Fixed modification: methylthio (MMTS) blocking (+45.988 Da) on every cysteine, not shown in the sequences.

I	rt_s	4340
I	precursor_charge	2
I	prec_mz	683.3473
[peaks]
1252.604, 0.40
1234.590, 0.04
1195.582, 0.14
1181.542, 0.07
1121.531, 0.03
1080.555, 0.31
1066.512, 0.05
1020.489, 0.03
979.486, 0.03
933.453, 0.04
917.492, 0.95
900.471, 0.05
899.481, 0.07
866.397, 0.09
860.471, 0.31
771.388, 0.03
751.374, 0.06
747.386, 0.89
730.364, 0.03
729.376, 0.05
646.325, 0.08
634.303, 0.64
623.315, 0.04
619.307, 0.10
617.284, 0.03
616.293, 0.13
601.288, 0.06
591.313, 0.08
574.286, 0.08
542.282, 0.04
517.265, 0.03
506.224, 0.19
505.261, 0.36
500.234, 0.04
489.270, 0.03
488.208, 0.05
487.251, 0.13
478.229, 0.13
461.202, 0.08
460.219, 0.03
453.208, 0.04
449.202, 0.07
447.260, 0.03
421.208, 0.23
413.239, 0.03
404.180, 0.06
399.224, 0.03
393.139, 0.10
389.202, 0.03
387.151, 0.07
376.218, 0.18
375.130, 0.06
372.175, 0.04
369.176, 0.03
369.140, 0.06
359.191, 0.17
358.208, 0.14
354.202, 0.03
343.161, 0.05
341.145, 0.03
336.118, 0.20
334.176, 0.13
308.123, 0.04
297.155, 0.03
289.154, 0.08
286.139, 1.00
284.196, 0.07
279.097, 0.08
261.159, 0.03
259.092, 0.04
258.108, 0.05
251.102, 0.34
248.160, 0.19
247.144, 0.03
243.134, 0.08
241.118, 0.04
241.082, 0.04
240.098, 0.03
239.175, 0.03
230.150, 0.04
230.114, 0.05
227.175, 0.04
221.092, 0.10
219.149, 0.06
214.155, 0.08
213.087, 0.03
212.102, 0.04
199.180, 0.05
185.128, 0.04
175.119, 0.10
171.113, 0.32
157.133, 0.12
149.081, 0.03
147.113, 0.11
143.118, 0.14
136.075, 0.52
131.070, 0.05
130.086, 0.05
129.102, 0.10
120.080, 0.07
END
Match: LGDYGLIEEQTK, probability 99%
Formula: C60H96N14O22
Monoisotopic mass: 1364.6824 Da
Intensity explained: 82%
Cleavages seen: 11 of 11
Neutral mass: 1364.680 Da
Marked peaks: y1 (147.11), y2 (248.16), y3 (376.22), y4 (505.26), y5 (634.30), y6 (747.39), y7 (860.47), y8 (917.49), y9 (1080.56), y10 (1195.58), y11 (1252.60), b2 (171.11), b3 (286.14), b4 (449.20), b5 (506.22), b6 (619.31), y1-H2O (129.10), y1-NH3 (130.09), y2-H2O (230.15), y3-H2O (358.21), y3-NH3 (359.19), y4-H2O (487.25), y5-H2O (616.29), y6-H2O (729.38), y6-NH3 (730.36), y8-H2O (899.48), y8-NH3 (900.47), y11-H2O (1234.59), b5-H2O (488.21), a2 (143.12), a4 (421.21), a5 (478.23), a6 (591.31), internal LI-CO (199.18), internal QT-H2O (212.10), internal YG (221.09), internal LI (227.18), internal QT (230.11), internal EQ-H2O (240.10), internal EE-H2O (241.08), internal IE (243.13), internal DY-CO (251.10), internal EQ (258.11), internal EE (259.09), internal DY (279.10), internal GLI (284.20), internal YGL (334.18), internal GDY (336.12), internal EEQ-H2O (369.14), internal IEE (372.18), internal EEQ (387.15), internal GDYG (393.14), internal GLIE (413.24), internal YGLI (447.26), internal IEEQ (500.23), imm. Y (136.08)
Another precursor seems to contribute: ALDSIDQAVYDR (2+, m/z 683.33): y1 (175.12), b2 (185.13), y3 (453.21), y5 (623.32), y6 (751.37), y7 (866.40), y8 (979.49), y9 (1066.51), y10 (1181.54)

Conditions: Source organism: Marchantia polymorpha. For digestion, trypsin was used. These are HCD spectra acquired on Orbitrap Exploris 480.